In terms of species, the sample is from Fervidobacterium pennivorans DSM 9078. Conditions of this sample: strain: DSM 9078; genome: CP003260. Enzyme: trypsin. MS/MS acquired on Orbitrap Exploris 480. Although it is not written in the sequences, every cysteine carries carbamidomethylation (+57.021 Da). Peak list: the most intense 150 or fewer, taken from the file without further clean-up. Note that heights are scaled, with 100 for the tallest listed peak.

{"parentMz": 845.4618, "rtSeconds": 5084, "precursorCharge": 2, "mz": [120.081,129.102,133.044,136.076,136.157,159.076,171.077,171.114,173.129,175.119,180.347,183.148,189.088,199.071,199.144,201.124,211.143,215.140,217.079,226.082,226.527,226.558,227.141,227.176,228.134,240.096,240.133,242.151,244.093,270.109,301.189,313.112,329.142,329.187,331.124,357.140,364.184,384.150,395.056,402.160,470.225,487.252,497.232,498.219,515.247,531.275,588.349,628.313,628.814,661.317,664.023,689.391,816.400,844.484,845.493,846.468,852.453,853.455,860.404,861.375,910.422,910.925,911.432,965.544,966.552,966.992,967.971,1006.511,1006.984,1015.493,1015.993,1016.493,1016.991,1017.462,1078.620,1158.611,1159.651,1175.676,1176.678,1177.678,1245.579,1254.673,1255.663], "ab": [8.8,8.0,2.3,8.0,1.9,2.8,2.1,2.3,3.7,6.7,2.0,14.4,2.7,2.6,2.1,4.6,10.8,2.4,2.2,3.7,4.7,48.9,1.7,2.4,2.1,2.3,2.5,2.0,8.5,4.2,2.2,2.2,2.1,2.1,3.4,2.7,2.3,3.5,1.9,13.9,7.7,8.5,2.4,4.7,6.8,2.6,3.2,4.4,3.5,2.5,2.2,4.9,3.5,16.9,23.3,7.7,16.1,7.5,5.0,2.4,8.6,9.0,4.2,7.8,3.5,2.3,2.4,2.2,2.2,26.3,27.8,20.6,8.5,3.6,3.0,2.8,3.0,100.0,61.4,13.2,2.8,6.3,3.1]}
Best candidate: ASENIPLIYTVNSLR
Probability correct: 50%
Other possibilities: ASENLPLIYTVNSLR (confidence 50%)
Mass alone cannot separate the I and L versions.
Assignments (best match):
136.076 imm Y
159.076 b2
173.129 int. TV-CO
175.119 y1
183.148 int. IP-CO
201.124 int. TV
211.143 int. IP
226.082 int. EN-H2O
227.176 int. LI
228.134 int. NI
244.093 int. EN
270.109 b3-H2O
313.112 int. SEN-H2O
331.124 int. SEN
364.184 int. YTV
384.150 b4-H2O
402.160 b4
487.252 a5
497.232 b5-H2O
498.219 b5-NH3
515.247 b5
588.349 y5
689.391 y6
852.453 y7
853.455 y7 iso1
965.544 y8
966.552 y8 iso1
1078.620 y9
1175.676 y10
1176.678 y10 iso1
1177.678 y10 iso2